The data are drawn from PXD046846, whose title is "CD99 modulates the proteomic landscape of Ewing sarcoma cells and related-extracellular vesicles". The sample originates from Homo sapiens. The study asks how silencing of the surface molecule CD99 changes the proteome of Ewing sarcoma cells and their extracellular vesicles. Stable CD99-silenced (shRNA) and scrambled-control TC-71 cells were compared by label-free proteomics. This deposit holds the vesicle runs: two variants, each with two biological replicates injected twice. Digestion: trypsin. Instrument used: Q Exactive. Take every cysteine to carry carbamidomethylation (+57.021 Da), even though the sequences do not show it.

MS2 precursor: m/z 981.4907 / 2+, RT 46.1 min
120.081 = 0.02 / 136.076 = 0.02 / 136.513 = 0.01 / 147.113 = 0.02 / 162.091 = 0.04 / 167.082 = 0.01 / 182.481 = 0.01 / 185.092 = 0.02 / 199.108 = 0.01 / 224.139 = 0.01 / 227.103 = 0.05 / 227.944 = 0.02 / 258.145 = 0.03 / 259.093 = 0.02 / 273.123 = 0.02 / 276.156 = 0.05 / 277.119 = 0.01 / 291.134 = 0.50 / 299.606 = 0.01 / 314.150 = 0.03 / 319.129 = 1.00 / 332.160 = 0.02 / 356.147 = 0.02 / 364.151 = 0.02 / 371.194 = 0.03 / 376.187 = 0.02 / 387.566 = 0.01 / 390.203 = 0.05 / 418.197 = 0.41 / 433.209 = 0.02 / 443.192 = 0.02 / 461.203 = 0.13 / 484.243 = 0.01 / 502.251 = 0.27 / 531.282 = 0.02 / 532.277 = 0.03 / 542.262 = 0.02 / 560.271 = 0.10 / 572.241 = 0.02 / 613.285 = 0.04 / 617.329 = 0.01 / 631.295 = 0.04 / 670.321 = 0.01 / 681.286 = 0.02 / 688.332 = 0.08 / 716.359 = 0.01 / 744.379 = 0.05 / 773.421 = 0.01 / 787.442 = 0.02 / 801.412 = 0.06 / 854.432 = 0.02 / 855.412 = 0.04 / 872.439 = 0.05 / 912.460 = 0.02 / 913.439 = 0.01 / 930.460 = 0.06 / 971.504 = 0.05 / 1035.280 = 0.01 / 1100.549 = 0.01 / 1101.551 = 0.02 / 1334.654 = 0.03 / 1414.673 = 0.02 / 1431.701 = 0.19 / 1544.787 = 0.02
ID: (+26)-EYVLPSFEVQLEPEEK
Reliability: fairly confident
Next best: none
Monoisotopic mass: 1960.9670 Da
Explained intensity: 88%
Source protein: Complement C3 (C3, Q2UVX4)
Protein positions: 225-240
Ion assignments: 147.113: y(1) | 276.156: y(2) | 502.251: y(4) | 631.295: y(5) | 744.379: y(6) | 872.439: y(7) | 971.504: y(8) | 1100.549: y(9) | 1334.654: y(11) | 1431.701: y(12) | 716.359: y(12)^2+ | 1544.787: y(13) | 319.129: b(2) | 418.197: b(3) | 531.282: b(4) | 258.145: y(2)-H2O | 484.243: y(4)-H2O | 613.285: y(5)-H2O | 854.432: y(7)-H2O | 855.412: y(7)-NH3 | 542.262: y(9)-NH3^2+ | 1414.673: y(12)-NH3 | 291.134: a(2) | 390.203: a(3) | 167.082: internal PS-H2O | 185.092: internal PS | 199.108: internal EP-CO | 227.103: internal EP | 259.093: internal EE | 277.119: internal FE | 314.150: internal PSF-H2O | 332.160: internal PSF | 356.147: internal EPE | 364.151: internal SFE | 371.194: internal QLE | 376.187: internal FEV | 461.203: internal PSFE | 560.271: internal PSFEV | 688.332: internal PSFEVQ | 120.081: immonium F | 136.076: immonium Y | 1101.551: y(9) isotope